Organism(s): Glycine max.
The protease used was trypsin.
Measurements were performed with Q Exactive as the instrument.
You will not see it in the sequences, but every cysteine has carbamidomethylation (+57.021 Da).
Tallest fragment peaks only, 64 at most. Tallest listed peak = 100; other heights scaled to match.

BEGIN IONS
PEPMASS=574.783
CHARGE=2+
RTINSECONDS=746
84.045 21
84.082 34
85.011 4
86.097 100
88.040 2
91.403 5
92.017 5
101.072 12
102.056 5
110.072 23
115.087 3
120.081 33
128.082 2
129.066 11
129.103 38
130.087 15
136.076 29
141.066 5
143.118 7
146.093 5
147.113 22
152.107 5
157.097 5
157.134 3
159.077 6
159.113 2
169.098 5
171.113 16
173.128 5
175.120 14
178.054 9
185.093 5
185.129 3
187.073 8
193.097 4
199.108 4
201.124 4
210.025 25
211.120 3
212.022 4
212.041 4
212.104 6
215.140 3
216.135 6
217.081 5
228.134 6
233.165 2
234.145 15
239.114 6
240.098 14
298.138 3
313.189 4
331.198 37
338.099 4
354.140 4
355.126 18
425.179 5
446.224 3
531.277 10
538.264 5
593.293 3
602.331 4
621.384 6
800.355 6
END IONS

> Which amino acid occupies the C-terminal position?
That is lysine (K).

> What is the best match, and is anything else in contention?
QQDAIFDPSK (prob. 99%)

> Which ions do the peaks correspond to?
147.113 is y1, 234.145 is y2, 331.198 is y3, 446.224 is y4, 593.293 is y5, 129.103 is y1-H2O, 130.087 is y1-NH3, 216.135 is y2-H2O, 313.189 is y3-H2O, 239.114 is b2-H2O, 240.098 is b2-NH3, 354.140 is b3-H2O, 355.126 is b3-NH3, 425.179 is b4-H2O, 538.264 is b5-H2O, 800.355 is b7-H2O, 101.072 is a1, 157.097 is int PS-CO, 157.134 is int AI-CO, 159.077 is int DA-CO, 185.093 is int PS, 185.129 is int AI, 187.073 is int DA, 84.045 is imm Q-NH3, 84.082 is imm K-NH3, 86.097 is imm L/I, 88.040 is imm D, 120.081 is imm F

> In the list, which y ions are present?
y1, y2, y3, y4 and y5.

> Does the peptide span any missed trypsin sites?
No missed sites.

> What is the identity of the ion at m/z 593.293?
m/z 593.293 is identified as y5, representing the last 5 residues (FDPSK), charge 1+.

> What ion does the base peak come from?
The m/z 86.097 peak is imm L/I, meaning the immonium ion of leucine or isoleucine.